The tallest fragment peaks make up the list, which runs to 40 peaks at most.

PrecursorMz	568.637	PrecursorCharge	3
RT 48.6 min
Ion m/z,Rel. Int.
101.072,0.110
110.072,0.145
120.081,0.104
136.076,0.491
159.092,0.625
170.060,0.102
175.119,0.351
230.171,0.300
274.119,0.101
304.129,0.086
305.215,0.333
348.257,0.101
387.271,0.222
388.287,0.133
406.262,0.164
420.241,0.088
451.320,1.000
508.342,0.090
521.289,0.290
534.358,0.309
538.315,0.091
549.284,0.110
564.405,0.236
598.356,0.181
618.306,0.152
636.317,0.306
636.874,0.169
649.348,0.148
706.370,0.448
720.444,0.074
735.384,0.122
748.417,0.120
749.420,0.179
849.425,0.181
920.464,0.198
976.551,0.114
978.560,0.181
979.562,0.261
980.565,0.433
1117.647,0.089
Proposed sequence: [TMTpro]-TDQGVDWM[Oxidation]K[TMTpro], 99%
Monoisotopic mass: 1702.8846 Da; Intensity explained: 43%; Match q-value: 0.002
Explained peaks: y1 (451.32), Imm-W (159.09), b4 (706.37), intact tag (305.22), y2-64 (534.36), b2 (521.29), b6 (920.46), y2 (598.36), b1 (406.26), b3 (649.35), Imm-Q (101.07)

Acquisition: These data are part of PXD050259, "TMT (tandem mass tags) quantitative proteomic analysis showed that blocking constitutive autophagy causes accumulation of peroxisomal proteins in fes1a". Species sampled: Arabidopsis thaliana. Experimental condition: material: seedlings; medium: MS solid medium. The digesting enzyme was trypsin. Acquired on Q Exactive HF with HCD.